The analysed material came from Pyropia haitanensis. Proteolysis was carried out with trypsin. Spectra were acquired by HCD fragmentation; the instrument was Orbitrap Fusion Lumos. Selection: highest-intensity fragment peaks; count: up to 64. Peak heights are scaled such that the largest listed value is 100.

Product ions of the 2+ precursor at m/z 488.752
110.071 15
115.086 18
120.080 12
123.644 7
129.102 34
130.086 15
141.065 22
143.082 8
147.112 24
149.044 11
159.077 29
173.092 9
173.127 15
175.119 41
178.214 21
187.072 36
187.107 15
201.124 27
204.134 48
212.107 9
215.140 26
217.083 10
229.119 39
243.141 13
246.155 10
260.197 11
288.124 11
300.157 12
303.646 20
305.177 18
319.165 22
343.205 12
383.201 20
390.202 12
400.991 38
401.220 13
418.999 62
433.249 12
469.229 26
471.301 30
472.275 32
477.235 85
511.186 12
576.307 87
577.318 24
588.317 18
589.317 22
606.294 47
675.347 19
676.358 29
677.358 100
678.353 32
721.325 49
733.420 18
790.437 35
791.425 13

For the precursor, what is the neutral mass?
975.489 Da, obtained as 2 × (m/z − 1.00728).

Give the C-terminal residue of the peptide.
Lysine, i.e. K.

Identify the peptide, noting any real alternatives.
1. ADLTVSADGK (prob. 99%)

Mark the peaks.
{"129.102": "y(1)-18", "130.086": "y(1)-17", "147.112": "y(1)", "159.077": "a(2)", "187.072": "b(2)", "187.107": "y(2)-17", "204.134": "y(2)", "300.157": "b(3)", "319.165": "y(3)", "383.201": "b(4)-18", "390.202": "y(4)", "477.235": "y(5)", "576.307": "y(6)", "677.358": "y(7)", "790.437": "y(8)"}

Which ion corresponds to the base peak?
m/z 677.358 is assigned as y(7), that is, the last 7 residues (TVSADGK), charge 1+.